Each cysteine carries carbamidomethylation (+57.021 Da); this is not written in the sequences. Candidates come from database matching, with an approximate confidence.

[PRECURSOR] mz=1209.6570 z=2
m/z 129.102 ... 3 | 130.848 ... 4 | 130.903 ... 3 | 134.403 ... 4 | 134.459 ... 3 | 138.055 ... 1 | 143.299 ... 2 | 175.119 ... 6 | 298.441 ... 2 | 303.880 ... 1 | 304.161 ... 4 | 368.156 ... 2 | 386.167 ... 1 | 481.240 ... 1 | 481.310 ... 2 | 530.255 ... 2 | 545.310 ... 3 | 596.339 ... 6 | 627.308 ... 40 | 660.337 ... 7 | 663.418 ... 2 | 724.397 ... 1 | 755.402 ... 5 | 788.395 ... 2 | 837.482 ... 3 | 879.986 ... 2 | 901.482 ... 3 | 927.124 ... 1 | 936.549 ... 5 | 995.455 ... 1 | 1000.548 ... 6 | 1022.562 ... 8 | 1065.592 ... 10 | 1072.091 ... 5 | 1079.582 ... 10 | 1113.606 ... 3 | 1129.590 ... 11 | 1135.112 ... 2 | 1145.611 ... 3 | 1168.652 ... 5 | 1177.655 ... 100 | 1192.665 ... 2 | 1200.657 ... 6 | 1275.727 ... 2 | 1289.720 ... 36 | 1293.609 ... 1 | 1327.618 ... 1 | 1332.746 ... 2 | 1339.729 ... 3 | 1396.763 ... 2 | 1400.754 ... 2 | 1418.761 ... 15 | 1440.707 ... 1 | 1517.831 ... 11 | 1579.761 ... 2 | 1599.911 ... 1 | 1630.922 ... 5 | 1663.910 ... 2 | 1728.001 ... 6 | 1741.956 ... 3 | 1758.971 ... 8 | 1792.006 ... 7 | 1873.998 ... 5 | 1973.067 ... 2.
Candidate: KM(+15.99)GLVDQLVEPLGPGLKPPEER
Est. probability: 0.99
Modifications: oxidation on M2 | Chemical formula: C107H180N28O33S | Mass error: +0.3 ppm | Explained intensity: 89% | Bonds covered: 17 of 21 | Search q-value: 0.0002 | Source protein: Trifunctional enzyme subunit alpha, mitochondrial (HADHA, P40939) | Location: 214-235
Labelled peaks:
m/z 129.102 ... 3 = unassigned | 130.848 ... 4 = unassigned | 130.903 ... 3 = unassigned | 134.403 ... 4 = unassigned | 134.459 ... 3 = unassigned | 138.055 ... 1 = unassigned | 143.299 ... 2 = unassigned | 175.119 ... 6 = y1 | 298.441 ... 2 = unassigned | 303.880 ... 1 = unassigned | 304.161 ... 4 = y2 | 368.156 ... 2 = unassigned | 386.167 ... 1 = unassigned | 481.240 ... 1 = unassigned | 481.310 ... 2 = b5-64 | 530.255 ... 2 = y4 | 545.310 ... 3 = b5 | 596.339 ... 6 = b6-64 | 627.308 ... 40 = y5 | 660.337 ... 7 = b6 | 663.418 ... 2 = unassigned | 724.397 ... 1 = b7-64 | 755.402 ... 5 = y6 | 788.395 ... 2 = b7 | 837.482 ... 3 = b8-64 | 879.986 ... 2 = y16(2+) | 901.482 ... 3 = b8 | 927.124 ... 1 = unassigned | 936.549 ... 5 = b9-64 | 995.455 ... 1 = unassigned | 1000.548 ... 6 = b9 | 1022.562 ... 8 = y9 | 1065.592 ... 10 = b10-64 | 1072.091 ... 5 = y20(2+) | 1079.582 ... 10 = y10 | 1113.606 ... 3 = y21-64(2+) | 1129.590 ... 11 = b10 | 1135.112 ... 2 = unassigned | 1145.611 ... 3 = y21(2+) | 1168.652 ... 5 = unassigned | 1177.655 ... 100 = precursor-64(2+) | 1192.665 ... 2 = y11 | 1200.657 ... 6 = precursor-18(2+) | 1275.727 ... 2 = b12-64 | 1289.720 ... 36 = y12 | 1293.609 ... 1 = unassigned | 1327.618 ... 1 = unassigned | 1332.746 ... 2 = b13-64 | 1339.729 ... 3 = b12 | 1396.763 ... 2 = unassigned | 1400.754 ... 2 = y13-18 | 1418.761 ... 15 = y13 | 1440.707 ... 1 = unassigned | 1517.831 ... 11 = y14 | 1579.761 ... 2 = unassigned | 1599.911 ... 1 = b16-64 | 1630.922 ... 5 = y15 | 1663.910 ... 2 = b16 | 1728.001 ... 6 = b17-64 | 1741.956 ... 3 = y16-17 | 1758.971 ... 8 = y16 | 1792.006 ... 7 = b17 | 1873.998 ... 5 = y17 | 1973.067 ... 2 = y18.

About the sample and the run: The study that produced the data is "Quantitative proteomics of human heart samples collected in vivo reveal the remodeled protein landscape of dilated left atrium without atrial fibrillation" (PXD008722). The sample material stems from Homo sapiens. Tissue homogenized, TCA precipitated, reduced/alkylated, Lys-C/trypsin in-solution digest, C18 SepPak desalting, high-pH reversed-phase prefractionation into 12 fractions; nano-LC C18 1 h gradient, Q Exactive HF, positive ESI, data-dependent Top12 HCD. Sample details: material: right atrium biopsy; clinical group: mitral valve regurgitation; fraction: 1. Protease used: trypsin. The method of fragmentation was HCD.